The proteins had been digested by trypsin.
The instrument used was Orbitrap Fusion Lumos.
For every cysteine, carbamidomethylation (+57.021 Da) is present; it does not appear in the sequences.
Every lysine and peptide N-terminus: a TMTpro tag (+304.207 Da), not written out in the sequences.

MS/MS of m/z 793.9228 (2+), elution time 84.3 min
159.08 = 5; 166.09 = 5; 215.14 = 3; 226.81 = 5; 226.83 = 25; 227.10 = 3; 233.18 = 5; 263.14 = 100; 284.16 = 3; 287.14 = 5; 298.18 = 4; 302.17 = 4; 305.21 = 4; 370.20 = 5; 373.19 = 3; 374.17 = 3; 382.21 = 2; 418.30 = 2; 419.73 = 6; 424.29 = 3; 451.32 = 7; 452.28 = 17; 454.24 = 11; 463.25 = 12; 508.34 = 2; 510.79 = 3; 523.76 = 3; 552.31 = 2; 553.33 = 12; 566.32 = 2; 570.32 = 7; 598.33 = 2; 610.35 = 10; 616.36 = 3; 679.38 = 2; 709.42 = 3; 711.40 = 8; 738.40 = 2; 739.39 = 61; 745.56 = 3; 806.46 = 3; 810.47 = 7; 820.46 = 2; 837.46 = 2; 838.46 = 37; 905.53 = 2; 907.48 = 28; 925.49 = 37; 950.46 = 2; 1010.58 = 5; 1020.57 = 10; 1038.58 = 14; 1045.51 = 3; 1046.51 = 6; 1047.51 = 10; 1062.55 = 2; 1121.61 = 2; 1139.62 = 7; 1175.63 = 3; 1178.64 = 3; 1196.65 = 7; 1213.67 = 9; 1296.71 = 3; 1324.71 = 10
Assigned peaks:
y1 +F: 166.09
y2 +P: 263.14
b1 +F: 452.28
b2 +T: 553.33
b3 +G: 610.35
b4 +E: 739.39
b5 +V: 838.46
b6 +S: 925.49
b7 +L: 1038.58
b8 +T: 1139.62
b9 +G: 1196.65
b10 +Q: 1324.71
y3-H2O: 373.19
y3-NH3: 374.17
b5-H2O: 820.46
b6-H2O: 907.48
b7-H2O: 1020.57
b8-H2O: 1121.61
b9-H2O: 1178.64
a1: 424.29
a4: 711.40
a5: 810.47
a7: 1010.58
a10: 1296.71
int. TG: 159.08
int. LT: 215.14
int. SLT-H2O: 284.16
int. TGQ: 287.14
int. SLT: 302.17
tag ion: 305.21
Best match: FTGEVSLTGQPF
How sure: confident, 99%
Molecular formula: C67[13C]7H112N14[15N]2O22 | Theoretical neutral mass: 1585.8313 Da | Precursor mass error: -0.1 ppm | Share of listed intensity explained: 72% | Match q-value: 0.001 | Precursor neutral mass: 1585.831 Da